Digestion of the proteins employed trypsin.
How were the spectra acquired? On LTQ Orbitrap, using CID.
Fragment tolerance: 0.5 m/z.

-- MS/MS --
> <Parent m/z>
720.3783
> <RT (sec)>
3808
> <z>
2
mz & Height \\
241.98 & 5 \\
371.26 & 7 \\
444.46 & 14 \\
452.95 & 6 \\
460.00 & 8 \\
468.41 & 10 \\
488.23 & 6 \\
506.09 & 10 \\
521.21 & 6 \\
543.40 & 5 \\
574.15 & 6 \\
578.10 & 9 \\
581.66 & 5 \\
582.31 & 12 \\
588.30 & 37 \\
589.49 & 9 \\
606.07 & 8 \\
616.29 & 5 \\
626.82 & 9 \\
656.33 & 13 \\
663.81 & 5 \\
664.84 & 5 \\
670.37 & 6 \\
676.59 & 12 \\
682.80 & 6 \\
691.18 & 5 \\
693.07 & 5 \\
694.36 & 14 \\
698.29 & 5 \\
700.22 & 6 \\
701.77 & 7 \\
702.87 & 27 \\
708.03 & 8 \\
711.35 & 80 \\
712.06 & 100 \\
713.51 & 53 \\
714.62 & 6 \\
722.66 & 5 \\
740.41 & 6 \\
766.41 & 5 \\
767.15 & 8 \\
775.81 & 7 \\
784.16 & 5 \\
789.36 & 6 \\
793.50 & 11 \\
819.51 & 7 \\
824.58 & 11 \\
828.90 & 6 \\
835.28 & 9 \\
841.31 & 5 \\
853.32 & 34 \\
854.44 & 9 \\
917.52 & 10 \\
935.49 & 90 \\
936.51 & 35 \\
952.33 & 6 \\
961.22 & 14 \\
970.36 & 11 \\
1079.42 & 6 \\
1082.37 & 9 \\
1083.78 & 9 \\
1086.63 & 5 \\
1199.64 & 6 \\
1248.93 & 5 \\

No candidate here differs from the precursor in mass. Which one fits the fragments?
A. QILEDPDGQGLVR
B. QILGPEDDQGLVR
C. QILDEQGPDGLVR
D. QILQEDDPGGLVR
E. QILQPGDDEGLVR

Best fit: C
The number of matched b and y ions is 5 for A, 4 for B, 8 for C, 6 for D and 4 for E.

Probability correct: 0.99
Marked peaks: 444.46 y4, 543.40 y10 2+, 582.31 b5-NH3, 656.33 y6, 711.35 precursor-H2O 2+, 713.51 y7, 714.62 y7 M+1, 766.41 b7-H2O, 824.58 y8-NH3, 970.36 y9